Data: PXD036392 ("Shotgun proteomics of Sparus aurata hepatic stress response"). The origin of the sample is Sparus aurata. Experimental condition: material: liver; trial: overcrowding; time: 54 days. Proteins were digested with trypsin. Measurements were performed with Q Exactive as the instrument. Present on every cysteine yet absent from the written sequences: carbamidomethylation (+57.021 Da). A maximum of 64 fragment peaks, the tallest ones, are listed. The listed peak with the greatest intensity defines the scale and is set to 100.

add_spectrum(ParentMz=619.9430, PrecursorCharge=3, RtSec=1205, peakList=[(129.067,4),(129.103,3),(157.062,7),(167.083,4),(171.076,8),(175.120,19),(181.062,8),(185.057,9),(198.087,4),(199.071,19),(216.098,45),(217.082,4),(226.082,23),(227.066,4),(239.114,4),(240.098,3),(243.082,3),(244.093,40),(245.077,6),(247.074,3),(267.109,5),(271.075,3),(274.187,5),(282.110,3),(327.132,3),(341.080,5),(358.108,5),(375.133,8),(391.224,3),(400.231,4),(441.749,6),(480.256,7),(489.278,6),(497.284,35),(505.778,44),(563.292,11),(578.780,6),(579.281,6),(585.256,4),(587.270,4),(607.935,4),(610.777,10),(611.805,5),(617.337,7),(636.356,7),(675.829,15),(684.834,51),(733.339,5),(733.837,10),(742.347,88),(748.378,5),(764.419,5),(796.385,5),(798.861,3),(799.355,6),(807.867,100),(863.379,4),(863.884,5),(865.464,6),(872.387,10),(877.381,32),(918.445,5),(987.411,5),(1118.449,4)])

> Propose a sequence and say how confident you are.
NEMDENDQTQRPPQR
How sure: high

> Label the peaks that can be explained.
m/z 175.120: y1 +R
m/z 400.231: y3 +PQ
m/z 497.284: y4 +P
m/z 391.224: y6^2 +QR
m/z 441.749: y7^2 +T
m/z 505.778: y8^2 +Q
m/z 563.292: y9^2 +D
m/z 684.834: y11^2 +EN
m/z 742.347: y12^2 +D
m/z 807.867: y13^2 +M
m/z 872.387: y14^2 +E
m/z 244.093: b2 +NE
m/z 375.133: b3 +M
m/z 480.256: y4-NH3
m/z 636.356: y5-NH3
m/z 764.419: y6-NH3
m/z 865.464: y7-NH3
m/z 611.805: y10-NH3^2
m/z 675.829: y11-H2O^2
m/z 733.339: y12-H2O^2
m/z 733.837: y12-NH3^2
m/z 798.861: y13-H2O^2
m/z 799.355: y13-NH3^2
m/z 863.379: y14-H2O^2
m/z 863.884: y14-NH3^2
m/z 226.082: b2-H2O
m/z 227.066: b2-NH3
m/z 358.108: b3-NH3
m/z 216.098: a2
m/z 217.082: internal DE-CO
m/z 245.077: internal DE
m/z 247.074: internal MD

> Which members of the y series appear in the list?
y1, y3, y4, y6, y7, y8, y9, y11, y12, y13 and y14.

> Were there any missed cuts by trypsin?
Count: 0.